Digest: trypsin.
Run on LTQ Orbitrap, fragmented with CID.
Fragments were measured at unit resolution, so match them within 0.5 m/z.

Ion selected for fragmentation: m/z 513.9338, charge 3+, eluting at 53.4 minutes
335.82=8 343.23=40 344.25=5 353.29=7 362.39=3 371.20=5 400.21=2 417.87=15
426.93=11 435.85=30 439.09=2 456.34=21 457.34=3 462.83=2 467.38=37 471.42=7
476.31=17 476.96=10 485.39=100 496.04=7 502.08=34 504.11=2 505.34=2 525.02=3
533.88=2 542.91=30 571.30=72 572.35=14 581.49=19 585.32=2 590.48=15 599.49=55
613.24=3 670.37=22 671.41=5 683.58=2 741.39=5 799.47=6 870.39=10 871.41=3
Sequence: GRNPSTGAEVDIPAR [very strong, 99%]
PTMs: none
Error: -0.4 ppm
Order not shown by the fragments: G1-T6, G7-A8, P13-R15
Explained peaks:
  335.82 b7++ or y6++
  343.23 y3
  371.20 b8++
  400.21 y7++
  426.93 b9-H2O++ or y8-H2O++
  435.85 b9++ or y8++
  456.34 y4
  457.34 y4 isotope
  476.31 b10-H2O++
  485.39 b10++
  542.91 b11++
  571.30 y5
  572.35 y5 isotope
  585.32 a6
  590.48 b12-H2O++
  599.49 b12++
  613.24 b6
  670.37 y6 or b7
  741.39 b8
  799.47 y7
  870.39 b9
  871.41 b9 isotope